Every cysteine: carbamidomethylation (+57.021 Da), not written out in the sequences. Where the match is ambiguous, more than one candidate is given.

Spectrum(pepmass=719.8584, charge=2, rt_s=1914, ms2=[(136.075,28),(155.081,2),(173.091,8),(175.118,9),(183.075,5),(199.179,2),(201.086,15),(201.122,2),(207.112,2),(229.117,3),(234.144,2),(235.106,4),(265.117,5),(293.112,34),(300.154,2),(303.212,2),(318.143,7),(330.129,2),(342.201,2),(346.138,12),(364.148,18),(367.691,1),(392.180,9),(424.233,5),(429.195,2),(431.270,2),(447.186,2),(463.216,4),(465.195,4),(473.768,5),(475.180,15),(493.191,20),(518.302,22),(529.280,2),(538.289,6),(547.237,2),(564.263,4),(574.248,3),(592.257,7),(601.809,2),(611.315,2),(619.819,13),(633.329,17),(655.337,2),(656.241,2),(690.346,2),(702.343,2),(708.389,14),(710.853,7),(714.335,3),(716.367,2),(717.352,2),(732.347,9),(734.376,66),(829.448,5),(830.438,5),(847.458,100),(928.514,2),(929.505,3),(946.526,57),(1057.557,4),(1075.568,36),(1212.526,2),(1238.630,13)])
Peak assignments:
  175.118 y1
  303.212 y2
  431.270 y3
  518.302 y4
  633.329 y5
  734.376 y6
  367.691 y6^2
  847.458 y7
  424.233 y7^2
  946.526 y8
  473.768 y8^2
  1075.568 y9
  538.289 y9^2
  1238.630 y10
  619.819 y10^2
  655.337 y11^2
  201.086 b2
  364.148 b3
  493.191 b4
  592.257 b5
  716.367 y6-18
  717.352 y6-17
  829.448 y7-18
  830.438 y7-17
  928.514 y8-18
  929.505 y8-17
  1057.557 y9-18
  529.280 y9-18^2
  183.075 b2-18
  346.138 b3-18
  475.180 b4-18
  574.248 b5-18
  173.091 a2
  465.195 a4
  564.263 a5
  710.853 precursor-18^2
  201.122 internal-EV-28
  207.112 internal-AY-28
  229.117 internal-EV
  235.106 internal-AY
  265.117 internal-YE-28
  293.112 internal-YE
  342.201 internal-EVL
  392.180 internal-YEV
  463.216 internal-AYEV
  136.075 Imm-Y
Interpretation: EAYEVLTDSQKR, probability 99%
Modifications: none
Monoisotopic mass: 1437.7100 Da
Mass error: -5.4 ppm
Measured neutral mass: 1437.702 Da

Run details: Proteins were cut into peptides with trypsin. Peptides were fragmented with HCD and the spectra were recorded on Orbitrap Fusion Lumos.